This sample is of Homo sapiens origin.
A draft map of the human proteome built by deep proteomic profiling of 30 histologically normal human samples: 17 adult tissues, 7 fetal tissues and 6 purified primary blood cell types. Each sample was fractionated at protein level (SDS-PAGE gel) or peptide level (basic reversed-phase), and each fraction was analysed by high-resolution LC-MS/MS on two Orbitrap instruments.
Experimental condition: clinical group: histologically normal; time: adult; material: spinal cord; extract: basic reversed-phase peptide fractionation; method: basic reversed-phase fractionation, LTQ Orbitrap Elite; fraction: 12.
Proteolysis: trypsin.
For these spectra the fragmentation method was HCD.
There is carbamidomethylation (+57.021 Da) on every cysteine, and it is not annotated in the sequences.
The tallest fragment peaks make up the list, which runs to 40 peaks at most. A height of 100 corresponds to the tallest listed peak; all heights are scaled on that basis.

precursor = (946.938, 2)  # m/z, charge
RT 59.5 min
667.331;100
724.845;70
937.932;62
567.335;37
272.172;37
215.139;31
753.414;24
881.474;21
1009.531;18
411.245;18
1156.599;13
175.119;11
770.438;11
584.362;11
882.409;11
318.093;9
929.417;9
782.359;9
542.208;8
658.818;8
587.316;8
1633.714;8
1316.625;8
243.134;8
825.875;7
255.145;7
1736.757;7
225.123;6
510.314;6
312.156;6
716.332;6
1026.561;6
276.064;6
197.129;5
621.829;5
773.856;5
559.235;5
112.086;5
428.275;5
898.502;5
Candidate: ELSDDCFQQWGVRPR (prob. 99%)
PTMs: only the fixed ones | Molecular formula: C81H121N25O26S | Species: Homo sapiens
Ions assigned:
175.119  y1
272.172  y2
428.275  y3
584.362  y5
770.438  y6
898.502  y7
1026.561  y8
587.316  y9 2+
667.331  y10 2+
724.845  y11 2+
782.359  y12 2+
825.875  y13 2+
882.409  y14 2+
243.134  b2
255.145  y2-NH3
411.245  y3-NH3
510.314  y4-NH3
567.335  y5-NH3
753.414  y6-NH3
881.474  y7-NH3
1009.531  y8-NH3
1156.599  y9-NH3
1316.625  y10-NH3
658.818  y10-NH3 2+
716.332  y11-NH3 2+
1633.714  y13-NH3
225.123  b2-H2O
312.156  b3-H2O
542.208  b5-H2O
215.139  a2
937.932  parent-H2O 2+
276.064  internal DC
318.093  internal SDD
112.086  Imm-R-NH3